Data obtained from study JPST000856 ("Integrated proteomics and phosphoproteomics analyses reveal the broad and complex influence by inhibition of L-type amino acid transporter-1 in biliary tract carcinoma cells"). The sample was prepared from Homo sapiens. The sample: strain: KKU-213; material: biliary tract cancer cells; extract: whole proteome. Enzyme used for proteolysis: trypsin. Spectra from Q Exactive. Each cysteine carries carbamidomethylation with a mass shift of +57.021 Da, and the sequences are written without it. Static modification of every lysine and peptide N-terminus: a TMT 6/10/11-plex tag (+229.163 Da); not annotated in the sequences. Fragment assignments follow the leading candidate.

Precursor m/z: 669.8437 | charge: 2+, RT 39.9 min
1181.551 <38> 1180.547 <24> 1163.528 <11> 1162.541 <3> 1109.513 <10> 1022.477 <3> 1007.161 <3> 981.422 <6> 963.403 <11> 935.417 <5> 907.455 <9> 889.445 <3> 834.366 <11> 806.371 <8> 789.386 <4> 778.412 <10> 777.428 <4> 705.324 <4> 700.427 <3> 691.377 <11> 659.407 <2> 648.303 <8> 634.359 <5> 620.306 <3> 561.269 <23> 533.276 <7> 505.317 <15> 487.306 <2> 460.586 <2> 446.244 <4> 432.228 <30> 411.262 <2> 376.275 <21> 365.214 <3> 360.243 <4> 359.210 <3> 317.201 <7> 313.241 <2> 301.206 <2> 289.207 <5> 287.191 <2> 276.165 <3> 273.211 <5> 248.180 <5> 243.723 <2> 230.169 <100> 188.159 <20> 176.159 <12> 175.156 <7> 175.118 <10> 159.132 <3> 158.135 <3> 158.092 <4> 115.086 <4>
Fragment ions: y1 376.275, y2 505.317, y3 634.359, y4 691.377, y5 778.412, y6 907.455, y7 1022.477, b1 317.201, b2 432.228, b3 561.269, b4 648.303, b5 705.324, b6 834.366, b7 963.403, y2-H2O 487.306, y6-H2O 889.445, a1 289.207, a3 533.276, a4 620.306, a6 806.371, a7 935.417, cleaved tag 230.169
Assignment: SDESGEEK, confident, 99%
Calculated mass: 1337.6716 Da
Precursor mass error: +0.9 ppm
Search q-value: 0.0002
From protein: La-related protein 1 (LARP1, Q6PKG0)
Precursor neutral mass: 1337.673 Da